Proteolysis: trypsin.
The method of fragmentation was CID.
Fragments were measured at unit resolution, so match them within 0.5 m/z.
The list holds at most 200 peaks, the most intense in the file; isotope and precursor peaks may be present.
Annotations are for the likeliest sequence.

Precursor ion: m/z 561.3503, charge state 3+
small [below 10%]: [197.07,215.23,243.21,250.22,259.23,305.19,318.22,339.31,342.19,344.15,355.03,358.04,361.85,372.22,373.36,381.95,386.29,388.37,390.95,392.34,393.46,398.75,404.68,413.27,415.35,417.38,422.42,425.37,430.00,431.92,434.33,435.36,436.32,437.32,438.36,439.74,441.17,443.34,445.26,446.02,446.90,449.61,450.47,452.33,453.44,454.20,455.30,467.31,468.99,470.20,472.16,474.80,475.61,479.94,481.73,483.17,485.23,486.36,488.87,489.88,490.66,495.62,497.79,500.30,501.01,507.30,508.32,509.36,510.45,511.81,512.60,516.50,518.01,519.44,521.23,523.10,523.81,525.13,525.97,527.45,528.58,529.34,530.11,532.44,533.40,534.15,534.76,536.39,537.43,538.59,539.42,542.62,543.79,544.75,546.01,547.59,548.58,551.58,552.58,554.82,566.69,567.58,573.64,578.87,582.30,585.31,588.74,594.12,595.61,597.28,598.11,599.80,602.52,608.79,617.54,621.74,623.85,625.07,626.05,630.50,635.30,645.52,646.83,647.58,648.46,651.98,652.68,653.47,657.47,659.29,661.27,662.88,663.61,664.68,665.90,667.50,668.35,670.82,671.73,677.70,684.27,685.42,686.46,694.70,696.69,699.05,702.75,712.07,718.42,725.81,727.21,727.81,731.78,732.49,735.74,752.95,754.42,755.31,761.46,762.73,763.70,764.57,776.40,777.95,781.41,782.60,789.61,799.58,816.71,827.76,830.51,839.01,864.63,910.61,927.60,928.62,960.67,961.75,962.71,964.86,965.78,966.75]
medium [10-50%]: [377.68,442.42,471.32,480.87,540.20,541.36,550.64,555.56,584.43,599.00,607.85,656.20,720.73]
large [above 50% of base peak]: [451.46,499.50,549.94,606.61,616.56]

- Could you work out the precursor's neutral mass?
  From (m/z − 1.00728) × 3 we get 1681.029 Da.

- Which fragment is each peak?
  451.46 y1
442.42 y2++
499.50 y3++
549.94 y4++
606.61 y5++
656.20 y6++
720.73 y7++
480.87 y7+++
243.21 b2
372.22 b3
471.32 b4
584.43 b5
685.42 b6
616.56 b8++
555.56 precursor-H2O+++
373.36 b3 M+1
452.33 y1 M+1
472.16 b4 M+1
585.31 b5 M+1
686.46 b6 M+1

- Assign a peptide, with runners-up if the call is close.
  #1 LEEVLTNK(+304.21)K(+304.21)	0.99

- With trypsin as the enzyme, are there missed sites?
  1: after K8.